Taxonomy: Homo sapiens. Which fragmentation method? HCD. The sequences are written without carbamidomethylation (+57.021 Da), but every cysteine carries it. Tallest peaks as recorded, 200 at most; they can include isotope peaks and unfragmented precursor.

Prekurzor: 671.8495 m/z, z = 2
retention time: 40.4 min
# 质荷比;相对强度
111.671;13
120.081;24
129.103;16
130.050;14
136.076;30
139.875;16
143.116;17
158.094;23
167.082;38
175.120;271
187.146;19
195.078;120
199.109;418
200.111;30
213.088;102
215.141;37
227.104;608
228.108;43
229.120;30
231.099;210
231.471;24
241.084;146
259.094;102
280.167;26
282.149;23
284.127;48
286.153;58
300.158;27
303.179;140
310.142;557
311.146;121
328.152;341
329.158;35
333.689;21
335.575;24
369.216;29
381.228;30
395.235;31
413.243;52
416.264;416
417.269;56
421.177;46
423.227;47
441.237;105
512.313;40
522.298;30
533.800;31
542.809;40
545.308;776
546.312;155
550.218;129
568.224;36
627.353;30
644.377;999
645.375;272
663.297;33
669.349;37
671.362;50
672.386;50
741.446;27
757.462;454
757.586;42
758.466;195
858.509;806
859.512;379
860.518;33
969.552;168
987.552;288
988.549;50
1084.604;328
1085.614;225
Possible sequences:
  EEPETLVELQR (very high)
Elemental formula: C57H95N15O22 | Calculated monoisotopic mass: 1341.6776 Da | Bonds covered: 9 of 10 | Measured neutral mass: 1341.684 Da
Peak identities:
158.094,y1-NH3+
175.120,y1+
187.146,internal TL-CO
199.109,internal EP-CO
200.111,internal EP-CO 13C
215.141,internal TL
227.104,internal EP
228.108,internal EP 13C
229.120,internal VE
231.099,a2+
241.084,b2-H2O+
259.094,b2+
286.153,y2-NH3+
303.179,y2+
328.152,a3+
329.158,a3+ 13C
416.264,y3+
417.269,y3+ 13C
441.237,internal PETL
533.800,y9-H2O++
542.809,y9++
545.308,y4+
546.312,y4+ 13C
568.224,b5-H2O+
627.353,y5-NH3+
644.377,y5+
645.375,y5+ 13C
669.349,internal PETLVE
757.462,y6+
758.466,y6+ 13C
858.509,y7+
859.512,y7+ 13C
860.518,y7+ 13C2
987.552,y8+
988.549,y8+ 13C
1084.604,y9+
1085.614,y9+ 13C